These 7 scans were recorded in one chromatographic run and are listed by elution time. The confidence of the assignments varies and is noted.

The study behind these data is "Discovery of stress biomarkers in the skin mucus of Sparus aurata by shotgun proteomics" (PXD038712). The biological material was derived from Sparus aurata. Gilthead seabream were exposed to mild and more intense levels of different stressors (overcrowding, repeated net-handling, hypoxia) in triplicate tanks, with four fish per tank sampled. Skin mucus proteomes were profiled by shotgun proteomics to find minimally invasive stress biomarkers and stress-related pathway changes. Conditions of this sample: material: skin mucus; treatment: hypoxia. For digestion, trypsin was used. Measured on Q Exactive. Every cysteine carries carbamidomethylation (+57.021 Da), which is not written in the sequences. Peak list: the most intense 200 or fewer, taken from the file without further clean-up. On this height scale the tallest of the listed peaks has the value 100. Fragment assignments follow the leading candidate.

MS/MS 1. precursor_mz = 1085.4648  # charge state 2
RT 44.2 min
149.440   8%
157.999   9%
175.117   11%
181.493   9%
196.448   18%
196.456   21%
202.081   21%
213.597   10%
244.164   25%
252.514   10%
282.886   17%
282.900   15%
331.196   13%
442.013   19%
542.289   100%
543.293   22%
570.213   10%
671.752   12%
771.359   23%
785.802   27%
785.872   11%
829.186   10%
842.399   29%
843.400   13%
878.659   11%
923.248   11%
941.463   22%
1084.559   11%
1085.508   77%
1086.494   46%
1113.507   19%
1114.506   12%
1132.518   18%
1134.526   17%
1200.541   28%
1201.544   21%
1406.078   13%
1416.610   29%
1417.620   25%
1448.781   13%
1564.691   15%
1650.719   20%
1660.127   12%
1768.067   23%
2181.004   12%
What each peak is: no ion series assigned
Likeliest peptide: unidentified
Neutral mass: 2168.915 Da

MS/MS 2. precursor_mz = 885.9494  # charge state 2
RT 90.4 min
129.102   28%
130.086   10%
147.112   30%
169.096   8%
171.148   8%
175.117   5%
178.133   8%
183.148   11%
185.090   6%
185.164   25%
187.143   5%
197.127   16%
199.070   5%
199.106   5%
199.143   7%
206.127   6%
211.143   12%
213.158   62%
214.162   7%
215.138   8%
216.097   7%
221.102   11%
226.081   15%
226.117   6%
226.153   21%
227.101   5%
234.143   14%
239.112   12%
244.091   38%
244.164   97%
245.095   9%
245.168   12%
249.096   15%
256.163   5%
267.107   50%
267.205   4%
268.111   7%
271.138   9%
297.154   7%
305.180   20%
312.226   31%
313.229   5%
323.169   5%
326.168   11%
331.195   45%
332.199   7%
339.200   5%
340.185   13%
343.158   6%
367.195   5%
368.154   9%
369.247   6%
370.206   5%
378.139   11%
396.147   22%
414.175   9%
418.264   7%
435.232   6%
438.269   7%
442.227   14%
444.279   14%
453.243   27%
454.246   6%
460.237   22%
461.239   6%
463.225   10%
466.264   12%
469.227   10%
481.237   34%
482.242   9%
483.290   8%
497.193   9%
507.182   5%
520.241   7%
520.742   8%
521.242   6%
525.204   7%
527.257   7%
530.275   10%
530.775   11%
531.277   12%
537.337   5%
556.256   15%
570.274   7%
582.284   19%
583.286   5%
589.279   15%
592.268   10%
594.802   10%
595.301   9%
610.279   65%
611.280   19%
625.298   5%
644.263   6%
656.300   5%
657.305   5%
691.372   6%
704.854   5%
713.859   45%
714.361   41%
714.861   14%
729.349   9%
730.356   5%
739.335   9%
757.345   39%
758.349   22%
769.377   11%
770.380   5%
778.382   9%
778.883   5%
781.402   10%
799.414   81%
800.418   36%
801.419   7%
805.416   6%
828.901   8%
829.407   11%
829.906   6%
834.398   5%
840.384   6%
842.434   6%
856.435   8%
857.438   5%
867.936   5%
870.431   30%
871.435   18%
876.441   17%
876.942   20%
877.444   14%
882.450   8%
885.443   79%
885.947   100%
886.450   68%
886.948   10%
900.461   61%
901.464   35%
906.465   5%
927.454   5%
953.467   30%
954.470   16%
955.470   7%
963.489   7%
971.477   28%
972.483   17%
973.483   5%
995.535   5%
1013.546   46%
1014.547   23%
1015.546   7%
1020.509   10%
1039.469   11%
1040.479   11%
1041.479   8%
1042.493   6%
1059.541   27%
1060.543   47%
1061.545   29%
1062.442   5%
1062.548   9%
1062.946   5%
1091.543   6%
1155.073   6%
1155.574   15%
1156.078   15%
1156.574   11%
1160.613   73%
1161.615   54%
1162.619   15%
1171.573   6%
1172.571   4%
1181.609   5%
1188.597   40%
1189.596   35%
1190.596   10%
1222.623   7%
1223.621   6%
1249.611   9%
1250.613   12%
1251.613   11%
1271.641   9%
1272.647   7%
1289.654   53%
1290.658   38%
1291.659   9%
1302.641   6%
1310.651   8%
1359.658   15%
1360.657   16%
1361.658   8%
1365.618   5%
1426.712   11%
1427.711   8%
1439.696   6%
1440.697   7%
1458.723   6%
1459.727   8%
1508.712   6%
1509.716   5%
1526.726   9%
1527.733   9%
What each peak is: no ion series assigned
Likeliest peptide: unidentified
Neutral mass: 1769.884 Da

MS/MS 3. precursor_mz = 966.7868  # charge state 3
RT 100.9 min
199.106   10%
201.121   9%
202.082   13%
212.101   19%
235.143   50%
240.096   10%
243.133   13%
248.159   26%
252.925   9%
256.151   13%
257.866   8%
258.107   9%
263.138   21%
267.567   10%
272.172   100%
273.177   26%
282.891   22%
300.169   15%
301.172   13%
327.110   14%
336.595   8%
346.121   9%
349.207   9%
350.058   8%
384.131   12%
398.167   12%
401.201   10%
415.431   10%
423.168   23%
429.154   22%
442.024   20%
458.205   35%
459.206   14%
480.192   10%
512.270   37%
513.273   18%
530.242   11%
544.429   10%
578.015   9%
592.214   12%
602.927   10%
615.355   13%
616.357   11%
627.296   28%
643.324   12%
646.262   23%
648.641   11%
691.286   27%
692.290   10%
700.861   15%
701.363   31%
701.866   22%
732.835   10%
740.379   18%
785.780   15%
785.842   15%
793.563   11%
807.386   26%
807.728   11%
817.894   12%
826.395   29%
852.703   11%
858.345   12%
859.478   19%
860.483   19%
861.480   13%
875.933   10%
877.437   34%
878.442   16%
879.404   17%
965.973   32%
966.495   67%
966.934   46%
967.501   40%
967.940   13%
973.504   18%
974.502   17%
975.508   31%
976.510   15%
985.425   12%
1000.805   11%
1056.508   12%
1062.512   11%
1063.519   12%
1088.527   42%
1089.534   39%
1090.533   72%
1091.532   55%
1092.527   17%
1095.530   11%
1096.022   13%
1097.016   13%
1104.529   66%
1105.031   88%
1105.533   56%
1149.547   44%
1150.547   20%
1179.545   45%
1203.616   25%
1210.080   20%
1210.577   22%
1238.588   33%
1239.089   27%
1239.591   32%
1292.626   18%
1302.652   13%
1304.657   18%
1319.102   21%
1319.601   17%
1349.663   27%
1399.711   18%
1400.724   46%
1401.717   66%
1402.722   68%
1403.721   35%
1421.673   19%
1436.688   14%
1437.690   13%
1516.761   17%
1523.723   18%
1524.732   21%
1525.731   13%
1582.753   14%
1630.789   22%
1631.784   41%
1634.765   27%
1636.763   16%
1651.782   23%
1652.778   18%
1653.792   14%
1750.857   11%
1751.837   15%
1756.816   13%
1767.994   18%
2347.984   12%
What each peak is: no ion series assigned
Likeliest peptide: not identified
Neutral mass: 2897.339 Da

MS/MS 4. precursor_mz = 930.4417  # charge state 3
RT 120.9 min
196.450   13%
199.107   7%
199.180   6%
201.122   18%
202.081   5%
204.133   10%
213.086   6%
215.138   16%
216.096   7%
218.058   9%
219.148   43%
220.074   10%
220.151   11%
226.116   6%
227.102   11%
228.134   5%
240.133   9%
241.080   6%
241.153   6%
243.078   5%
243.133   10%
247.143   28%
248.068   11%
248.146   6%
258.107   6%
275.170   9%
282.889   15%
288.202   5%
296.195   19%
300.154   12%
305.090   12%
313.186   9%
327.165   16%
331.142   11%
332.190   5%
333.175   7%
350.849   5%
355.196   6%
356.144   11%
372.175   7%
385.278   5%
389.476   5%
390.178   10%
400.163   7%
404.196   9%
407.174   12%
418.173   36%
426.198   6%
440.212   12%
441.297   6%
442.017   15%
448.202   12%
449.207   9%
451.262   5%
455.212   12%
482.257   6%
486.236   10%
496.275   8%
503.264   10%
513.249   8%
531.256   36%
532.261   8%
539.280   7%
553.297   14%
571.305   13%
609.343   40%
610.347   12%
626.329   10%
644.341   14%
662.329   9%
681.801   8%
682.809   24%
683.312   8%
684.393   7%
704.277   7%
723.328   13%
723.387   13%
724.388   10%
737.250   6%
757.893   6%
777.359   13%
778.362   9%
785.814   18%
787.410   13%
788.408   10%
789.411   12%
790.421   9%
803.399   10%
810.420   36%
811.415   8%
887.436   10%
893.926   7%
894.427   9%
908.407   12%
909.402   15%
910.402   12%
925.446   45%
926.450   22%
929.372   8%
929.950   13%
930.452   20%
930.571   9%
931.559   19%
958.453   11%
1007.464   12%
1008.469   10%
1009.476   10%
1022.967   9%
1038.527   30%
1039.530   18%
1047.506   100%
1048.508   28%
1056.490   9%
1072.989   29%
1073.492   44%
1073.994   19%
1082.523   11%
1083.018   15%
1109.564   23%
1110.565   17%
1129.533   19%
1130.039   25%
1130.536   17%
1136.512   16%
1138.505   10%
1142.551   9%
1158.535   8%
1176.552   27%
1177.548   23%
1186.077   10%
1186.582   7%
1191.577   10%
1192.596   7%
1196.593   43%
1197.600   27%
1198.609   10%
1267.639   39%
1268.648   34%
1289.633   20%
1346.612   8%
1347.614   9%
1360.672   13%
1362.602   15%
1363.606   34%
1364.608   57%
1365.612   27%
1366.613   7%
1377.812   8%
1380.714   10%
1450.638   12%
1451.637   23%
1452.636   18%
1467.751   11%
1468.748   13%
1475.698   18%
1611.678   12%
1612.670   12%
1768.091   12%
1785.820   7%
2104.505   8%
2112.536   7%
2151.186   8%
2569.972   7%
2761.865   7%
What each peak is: no ion series assigned
Likeliest peptide: unidentified
Neutral mass: 2788.303 Da

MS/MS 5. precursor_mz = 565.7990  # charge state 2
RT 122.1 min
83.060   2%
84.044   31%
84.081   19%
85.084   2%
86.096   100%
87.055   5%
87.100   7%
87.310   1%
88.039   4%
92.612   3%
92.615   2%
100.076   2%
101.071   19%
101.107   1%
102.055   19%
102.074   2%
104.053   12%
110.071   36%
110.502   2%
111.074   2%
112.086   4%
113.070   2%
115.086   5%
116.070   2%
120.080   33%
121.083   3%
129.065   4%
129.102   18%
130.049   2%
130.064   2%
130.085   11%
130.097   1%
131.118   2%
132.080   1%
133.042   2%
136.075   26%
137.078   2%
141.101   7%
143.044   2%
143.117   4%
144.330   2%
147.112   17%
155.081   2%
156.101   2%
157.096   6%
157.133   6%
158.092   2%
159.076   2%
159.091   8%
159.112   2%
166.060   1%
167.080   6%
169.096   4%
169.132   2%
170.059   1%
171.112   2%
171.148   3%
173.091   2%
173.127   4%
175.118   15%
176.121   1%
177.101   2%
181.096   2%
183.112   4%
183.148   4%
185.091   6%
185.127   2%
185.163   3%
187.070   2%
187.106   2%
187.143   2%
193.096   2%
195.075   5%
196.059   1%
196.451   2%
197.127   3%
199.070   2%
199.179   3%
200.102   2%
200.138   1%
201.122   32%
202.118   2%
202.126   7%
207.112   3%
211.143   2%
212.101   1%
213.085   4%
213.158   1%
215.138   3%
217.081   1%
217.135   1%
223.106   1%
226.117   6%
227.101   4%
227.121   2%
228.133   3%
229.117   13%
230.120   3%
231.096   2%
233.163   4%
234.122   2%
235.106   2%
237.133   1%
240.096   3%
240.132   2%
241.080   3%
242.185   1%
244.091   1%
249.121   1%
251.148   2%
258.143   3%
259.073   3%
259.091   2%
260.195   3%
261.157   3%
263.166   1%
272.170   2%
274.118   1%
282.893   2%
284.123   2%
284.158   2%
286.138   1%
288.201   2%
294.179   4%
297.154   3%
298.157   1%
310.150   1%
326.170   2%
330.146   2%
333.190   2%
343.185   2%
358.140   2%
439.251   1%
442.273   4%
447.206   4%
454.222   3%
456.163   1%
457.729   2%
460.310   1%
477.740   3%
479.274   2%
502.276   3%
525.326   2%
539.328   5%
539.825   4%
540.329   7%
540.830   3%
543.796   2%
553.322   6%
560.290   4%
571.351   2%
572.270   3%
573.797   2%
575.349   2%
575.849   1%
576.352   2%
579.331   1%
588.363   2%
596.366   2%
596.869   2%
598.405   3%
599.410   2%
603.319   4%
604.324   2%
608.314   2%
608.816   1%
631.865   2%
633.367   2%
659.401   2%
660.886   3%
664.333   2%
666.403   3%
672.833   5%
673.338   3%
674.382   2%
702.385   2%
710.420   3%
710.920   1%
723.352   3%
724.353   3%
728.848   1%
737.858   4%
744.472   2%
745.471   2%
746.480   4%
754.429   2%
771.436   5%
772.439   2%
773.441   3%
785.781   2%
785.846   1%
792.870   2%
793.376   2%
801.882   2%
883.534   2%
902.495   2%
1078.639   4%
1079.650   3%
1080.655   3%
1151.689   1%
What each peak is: 147.112 is y1 +K; 333.190 is y2 +W; 674.382 is y5 +EVL; 771.436 is y6 +P; 902.495 is y7 +M; 229.117 is b2 +LD; 129.102 is y1-H2O; 130.085 is y1-NH3; 201.122 is a2; 326.170 is int. PEV; 84.044 is E-H2O immonium; 84.081 is K-NH3 immonium; 86.096 is L/I immonium; 88.039 is D immonium; 101.107 is K immonium; 102.055 is E immonium; 104.053 is M immonium; 159.091 is W immonium; 85.084 is K-NH3 immonium isotope; 87.100 is L/I immonium isotope; 202.126 is a2 isotope; 230.120 is b2 isotope; 772.439 is y6 isotope
Likeliest peptide: LDMPEVLWK (less likely)
Neutral mass: 1129.583 Da

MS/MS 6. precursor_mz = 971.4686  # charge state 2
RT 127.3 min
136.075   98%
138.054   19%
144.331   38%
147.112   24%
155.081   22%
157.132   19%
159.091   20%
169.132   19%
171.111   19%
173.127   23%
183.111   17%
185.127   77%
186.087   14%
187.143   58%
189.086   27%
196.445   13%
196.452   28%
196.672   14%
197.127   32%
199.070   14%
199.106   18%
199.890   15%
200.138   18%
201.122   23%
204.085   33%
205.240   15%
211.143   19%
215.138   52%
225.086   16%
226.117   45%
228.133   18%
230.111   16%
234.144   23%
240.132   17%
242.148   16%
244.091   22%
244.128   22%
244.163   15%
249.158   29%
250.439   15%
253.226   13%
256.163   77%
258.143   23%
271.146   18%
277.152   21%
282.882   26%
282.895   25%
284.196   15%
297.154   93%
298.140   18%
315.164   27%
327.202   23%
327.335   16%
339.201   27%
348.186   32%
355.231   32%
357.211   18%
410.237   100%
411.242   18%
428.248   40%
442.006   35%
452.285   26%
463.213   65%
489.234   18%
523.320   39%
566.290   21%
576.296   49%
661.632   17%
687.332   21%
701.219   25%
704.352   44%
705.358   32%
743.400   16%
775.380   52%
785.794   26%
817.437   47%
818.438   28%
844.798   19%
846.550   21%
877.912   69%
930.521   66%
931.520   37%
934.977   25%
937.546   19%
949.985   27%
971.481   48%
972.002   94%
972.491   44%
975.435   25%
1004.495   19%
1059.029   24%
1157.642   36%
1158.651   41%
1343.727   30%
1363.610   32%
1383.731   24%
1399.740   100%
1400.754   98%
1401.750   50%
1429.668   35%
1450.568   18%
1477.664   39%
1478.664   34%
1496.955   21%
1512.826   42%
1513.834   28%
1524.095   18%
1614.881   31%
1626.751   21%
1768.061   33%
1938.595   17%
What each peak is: no ion series assigned
Likeliest peptide: no confident match
Neutral mass: 1940.923 Da
Some peaks fit a peptide that may have been co-isolated: IAAATIGNANILLQIDNSK, 2+, precursor 970.55. Ions: 147.112 is y1; 185.127 is b2; 234.144 is y2; 256.163 is b3; 327.202 is b4; 348.186 is y3; 428.248 is b5; 463.213 is y4; 576.296 is y5; 704.352 is y6; 817.437 is y7; 930.521 is y8

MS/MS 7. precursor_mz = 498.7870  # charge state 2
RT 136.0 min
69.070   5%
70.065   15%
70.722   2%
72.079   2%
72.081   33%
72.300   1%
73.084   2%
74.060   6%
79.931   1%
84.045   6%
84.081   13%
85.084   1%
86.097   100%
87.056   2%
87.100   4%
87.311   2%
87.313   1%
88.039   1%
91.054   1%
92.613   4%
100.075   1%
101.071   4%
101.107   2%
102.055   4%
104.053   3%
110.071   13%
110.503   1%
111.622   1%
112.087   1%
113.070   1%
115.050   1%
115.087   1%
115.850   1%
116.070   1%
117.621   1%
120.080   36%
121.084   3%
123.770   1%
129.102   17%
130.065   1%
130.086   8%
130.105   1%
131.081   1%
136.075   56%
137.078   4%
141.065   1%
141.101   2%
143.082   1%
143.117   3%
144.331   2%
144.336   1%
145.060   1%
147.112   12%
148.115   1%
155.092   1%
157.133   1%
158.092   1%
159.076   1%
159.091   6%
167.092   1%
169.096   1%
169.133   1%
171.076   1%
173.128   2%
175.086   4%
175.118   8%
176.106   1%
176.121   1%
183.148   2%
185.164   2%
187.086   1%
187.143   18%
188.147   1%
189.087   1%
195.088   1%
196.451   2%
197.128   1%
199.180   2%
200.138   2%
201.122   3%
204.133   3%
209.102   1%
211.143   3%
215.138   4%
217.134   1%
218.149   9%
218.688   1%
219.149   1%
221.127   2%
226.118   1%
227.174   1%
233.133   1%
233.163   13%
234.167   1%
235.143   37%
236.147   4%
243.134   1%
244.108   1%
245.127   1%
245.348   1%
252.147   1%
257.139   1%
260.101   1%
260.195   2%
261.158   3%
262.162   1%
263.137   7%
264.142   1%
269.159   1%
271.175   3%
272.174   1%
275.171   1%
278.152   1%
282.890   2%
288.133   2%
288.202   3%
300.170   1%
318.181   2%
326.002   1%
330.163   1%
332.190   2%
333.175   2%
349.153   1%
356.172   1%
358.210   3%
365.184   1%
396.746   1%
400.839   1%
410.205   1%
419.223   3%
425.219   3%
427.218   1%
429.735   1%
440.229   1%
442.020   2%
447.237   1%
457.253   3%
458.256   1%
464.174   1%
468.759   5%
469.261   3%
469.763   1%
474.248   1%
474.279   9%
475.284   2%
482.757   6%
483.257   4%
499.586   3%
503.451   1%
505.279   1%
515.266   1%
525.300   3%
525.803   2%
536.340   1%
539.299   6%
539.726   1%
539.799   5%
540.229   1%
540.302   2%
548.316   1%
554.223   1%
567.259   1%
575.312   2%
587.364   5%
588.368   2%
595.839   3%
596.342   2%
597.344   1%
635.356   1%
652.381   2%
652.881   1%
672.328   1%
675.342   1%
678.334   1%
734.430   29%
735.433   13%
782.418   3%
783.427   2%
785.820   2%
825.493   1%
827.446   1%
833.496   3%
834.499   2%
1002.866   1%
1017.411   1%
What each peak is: 147.112 is y1 +K; 278.152 is y2 +M; 425.219 is y3 +F; 635.356 is y5 +PL; 318.181 is y5(2+); 782.418 is y6 +F; 215.138 is b2 +TI; 129.102 is y1-H2O; 130.086 is y1-NH3; 197.128 is b2-H2O; 74.060 is a1; 187.143 is a2; 358.210 is int. IFP; 505.279 is int. FPLF; 70.065 is P immonium; 84.081 is K-NH3 immonium; 86.097 is L/I immonium; 101.107 is K immonium; 104.053 is M immonium; 120.080 is F immonium; 85.084 is K-NH3 immonium isotope; 87.100 is L/I immonium isotope; 121.084 is F immonium isotope; 130.105 is y1-H2O isotope; 148.115 is y1 isotope; 188.147 is a2 isotope; 783.427 is y6 isotope
Likeliest peptide: TIFPLFMK (about even)
Neutral mass: 995.559 Da